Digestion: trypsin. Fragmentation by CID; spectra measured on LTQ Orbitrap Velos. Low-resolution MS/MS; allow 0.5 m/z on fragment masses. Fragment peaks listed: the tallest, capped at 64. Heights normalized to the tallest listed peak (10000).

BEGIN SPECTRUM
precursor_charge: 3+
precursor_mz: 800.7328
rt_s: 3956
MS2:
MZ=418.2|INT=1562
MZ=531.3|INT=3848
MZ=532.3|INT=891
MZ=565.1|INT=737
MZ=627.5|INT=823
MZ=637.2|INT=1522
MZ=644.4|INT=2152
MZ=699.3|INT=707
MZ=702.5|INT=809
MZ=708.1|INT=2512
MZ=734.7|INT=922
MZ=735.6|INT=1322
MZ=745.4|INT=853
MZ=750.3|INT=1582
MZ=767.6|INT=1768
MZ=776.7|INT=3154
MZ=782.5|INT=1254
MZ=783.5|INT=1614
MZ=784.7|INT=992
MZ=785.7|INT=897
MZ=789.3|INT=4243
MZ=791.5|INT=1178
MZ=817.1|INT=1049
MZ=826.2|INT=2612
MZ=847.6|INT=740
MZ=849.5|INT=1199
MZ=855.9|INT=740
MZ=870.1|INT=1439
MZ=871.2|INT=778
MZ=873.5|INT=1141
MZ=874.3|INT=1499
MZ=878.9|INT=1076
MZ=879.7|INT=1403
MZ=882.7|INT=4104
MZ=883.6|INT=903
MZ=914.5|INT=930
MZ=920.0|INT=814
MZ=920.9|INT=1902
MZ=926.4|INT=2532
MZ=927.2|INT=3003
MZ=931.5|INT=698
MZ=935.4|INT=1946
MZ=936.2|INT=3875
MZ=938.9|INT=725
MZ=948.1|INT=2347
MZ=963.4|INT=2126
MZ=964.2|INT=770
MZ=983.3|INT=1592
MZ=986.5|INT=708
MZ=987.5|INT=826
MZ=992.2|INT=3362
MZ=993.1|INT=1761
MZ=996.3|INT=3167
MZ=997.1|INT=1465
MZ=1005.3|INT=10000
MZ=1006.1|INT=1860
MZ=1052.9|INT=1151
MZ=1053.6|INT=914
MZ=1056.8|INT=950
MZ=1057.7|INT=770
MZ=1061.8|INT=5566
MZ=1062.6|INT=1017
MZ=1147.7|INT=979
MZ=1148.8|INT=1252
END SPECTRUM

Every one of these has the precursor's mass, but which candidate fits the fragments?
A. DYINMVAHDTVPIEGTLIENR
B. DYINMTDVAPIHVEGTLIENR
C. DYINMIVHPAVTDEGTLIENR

C, peptide DYINMIVHPAVTDEGTLIENR. Number of matched b and y ions: 15 for A, 15 for B and 23 for C.

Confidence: 0.99
Peak labels:
y3: 418.2
y4: 531.3
y5: 644.4
y6: 745.4
y8: 931.5
y10: 1147.7
y14(2+): 776.7
y15(2+): 826.2
y16(2+): 882.7
y17(2+): 948.1
y18(2+): 1005.3
y19(2+): 1061.8
b5: 637.2
b6: 750.3
b7: 849.5
b8: 986.5
b11(2+): 627.5
b13(2+): 735.6
b16(2+): 878.9
b17(2+): 935.4
b18(2+): 992.2
b19(2+): 1056.8
y17-H2O(2+): 938.9
b16-H2O(2+): 870.1
y13(2+) or y19(3+): 708.1
y4+i: 532.3